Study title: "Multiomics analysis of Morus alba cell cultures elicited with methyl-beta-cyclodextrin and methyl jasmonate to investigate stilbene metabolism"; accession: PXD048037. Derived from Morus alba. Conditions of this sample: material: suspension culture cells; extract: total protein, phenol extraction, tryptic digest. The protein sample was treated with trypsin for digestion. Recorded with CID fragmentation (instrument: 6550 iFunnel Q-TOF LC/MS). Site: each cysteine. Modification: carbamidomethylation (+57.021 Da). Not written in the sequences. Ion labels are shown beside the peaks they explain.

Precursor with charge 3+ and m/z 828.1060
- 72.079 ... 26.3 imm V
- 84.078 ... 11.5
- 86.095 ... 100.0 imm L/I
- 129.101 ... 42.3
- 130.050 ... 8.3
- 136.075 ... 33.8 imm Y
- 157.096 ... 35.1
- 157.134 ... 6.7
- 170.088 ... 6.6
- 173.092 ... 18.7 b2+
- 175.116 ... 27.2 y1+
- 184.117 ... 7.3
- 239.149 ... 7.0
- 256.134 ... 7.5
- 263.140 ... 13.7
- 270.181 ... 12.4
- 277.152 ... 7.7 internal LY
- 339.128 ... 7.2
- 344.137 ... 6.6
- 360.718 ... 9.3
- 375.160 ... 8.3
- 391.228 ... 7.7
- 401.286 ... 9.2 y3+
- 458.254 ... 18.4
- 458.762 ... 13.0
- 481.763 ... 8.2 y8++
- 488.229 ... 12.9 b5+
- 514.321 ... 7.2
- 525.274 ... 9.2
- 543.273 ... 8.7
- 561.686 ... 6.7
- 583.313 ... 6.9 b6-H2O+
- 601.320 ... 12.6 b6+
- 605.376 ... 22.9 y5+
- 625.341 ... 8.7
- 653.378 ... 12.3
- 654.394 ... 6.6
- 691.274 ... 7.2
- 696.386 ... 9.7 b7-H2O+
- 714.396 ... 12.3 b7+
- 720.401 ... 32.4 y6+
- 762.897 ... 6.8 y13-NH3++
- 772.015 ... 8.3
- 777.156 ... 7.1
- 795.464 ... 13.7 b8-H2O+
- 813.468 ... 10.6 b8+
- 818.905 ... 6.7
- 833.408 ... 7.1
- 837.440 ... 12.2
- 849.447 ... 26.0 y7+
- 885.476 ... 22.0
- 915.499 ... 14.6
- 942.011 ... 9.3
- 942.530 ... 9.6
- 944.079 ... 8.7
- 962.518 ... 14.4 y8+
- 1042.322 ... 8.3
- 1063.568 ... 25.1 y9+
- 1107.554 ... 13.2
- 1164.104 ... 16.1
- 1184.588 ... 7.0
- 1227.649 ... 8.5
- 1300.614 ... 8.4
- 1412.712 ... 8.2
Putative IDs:
* ATSDLLLVQSDLYTLEDGFIIR - 0.99
Intensity explained: 48%
Bond coverage: 12 of 21
From protein: UTP--glucose-1-phosphate uridylyltransferase (L484_007784, W9S3E1)
Residues: 369-390
Precursor neutral mass: 2481.296 Da
Order not shown by the fragments: A1-T2, S3-L5, Q9-Y13, G18-F19